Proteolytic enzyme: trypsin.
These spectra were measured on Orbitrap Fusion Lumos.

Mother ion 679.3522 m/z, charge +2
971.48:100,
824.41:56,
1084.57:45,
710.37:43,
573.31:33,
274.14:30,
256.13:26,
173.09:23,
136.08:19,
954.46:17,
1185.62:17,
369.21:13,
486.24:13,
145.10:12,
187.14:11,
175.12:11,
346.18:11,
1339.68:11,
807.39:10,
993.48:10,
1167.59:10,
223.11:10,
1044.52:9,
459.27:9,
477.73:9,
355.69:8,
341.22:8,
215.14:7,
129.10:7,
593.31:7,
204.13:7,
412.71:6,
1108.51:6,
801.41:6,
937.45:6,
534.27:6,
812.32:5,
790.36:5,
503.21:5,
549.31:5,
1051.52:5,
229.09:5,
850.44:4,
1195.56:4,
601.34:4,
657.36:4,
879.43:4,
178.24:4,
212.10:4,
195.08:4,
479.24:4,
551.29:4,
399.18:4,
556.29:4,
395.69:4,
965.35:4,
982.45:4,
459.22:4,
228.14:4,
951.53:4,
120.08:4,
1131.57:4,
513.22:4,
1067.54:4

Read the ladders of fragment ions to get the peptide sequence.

Charge 2+ and m/z 679.3522 put the neutral mass of the precursor at 1356.690 Da.

y-ion series, C-terminus onward, starting at 19.018 (water plus a proton):
y1 175.12: +156.10 = R
y3 346.18: +171.06 = a gap that fits G + N (order open)
y4 459.27: +113.09 = L/I
y5 573.31: +114.04 = N
y6 710.37: +137.06 = H
y7 824.41: +114.04 = N
y8 971.48: +147.07 = F
y9 1084.57: +113.09 = L/I
y10 1185.62: +101.05 = T
Subtracting the last y ion from MH+: 172.08 = a gap that fits A + T (order open)

The b series is read from the N-terminus and starts from a proton (1.007):
b2 173.09: +172.08 = a gap that fits A + T (order open)
b3 274.14: +101.05 = T

Combined: (172.08 Da)TLFNHNL(171.06 Da)R. These steps give only the mass of each gap. Mass does not tell L from I, so L stands for either.

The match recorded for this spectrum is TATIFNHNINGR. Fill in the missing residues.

172.08: TA, 172.085 by calculation
171.06: NG, 171.064 by calculation
The whole peptide comes to 1356.690 Da, against 1356.690 measured.

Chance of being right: 0.99
Peak identities: {"120.08": "Imm-F", "145.10": "a2", "173.09": "b2", "175.12": "y1", "187.14": "int TI-CO", "215.14": "int TI", "228.14": "int NI", "256.13": "b3-H2O", "274.14": "b3", "346.18": "y3", "355.69": "y6^2", "369.21": "b4-H2O", "412.71": "y7^2", "459.27": "y4", "477.73": "y8-NH3^2", "479.24": "int NHNI", "486.24": "y8^2", "513.22": "int FNHN", "534.27": "y9-NH3^2", "556.29": "y5-NH3", "573.31": "y5", "593.31": "y10^2", "710.37": "y6", "807.39": "y7-NH3", "824.41": "y7", "954.46": "y8-NH3", "971.48": "y8", "1067.54": "y9-NH3", "1084.57": "y9", "1185.62": "y10"}